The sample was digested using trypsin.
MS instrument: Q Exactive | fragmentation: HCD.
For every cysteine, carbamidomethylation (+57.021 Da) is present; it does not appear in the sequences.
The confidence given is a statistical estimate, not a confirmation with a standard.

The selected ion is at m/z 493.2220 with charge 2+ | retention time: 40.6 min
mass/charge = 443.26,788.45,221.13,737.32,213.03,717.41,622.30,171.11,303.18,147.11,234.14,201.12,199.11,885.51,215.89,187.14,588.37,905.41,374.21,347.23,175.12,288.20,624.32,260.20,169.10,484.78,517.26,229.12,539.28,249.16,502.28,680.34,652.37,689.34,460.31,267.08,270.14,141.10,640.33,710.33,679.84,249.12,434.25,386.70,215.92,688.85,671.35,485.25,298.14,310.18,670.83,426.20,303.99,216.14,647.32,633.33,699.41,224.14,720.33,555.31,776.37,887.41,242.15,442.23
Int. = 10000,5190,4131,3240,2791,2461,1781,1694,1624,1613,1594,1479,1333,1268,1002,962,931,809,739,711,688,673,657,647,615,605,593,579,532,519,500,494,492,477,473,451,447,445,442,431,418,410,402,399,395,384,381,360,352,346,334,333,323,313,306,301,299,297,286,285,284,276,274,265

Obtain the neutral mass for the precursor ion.
It comes to 984.429 Da, via (m/z − 1.00728) × 2.

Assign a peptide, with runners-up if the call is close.
TFDGFDQR
ID confidence: 0.95

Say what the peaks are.
  175.12 y1
  221.13 a2
  249.12 b2
  303.18 y2
  622.30 y5
  737.32 y6
Probably co-isolated: TPAEQLLSK, 2+, precursor 493.78. Ions: y1 147.11, b2 199.11, y2 234.14, b3 270.14, y3 347.23, y4 460.31, y5 588.37, b6 640.33, y6 717.41, y7 788.45, y8 885.51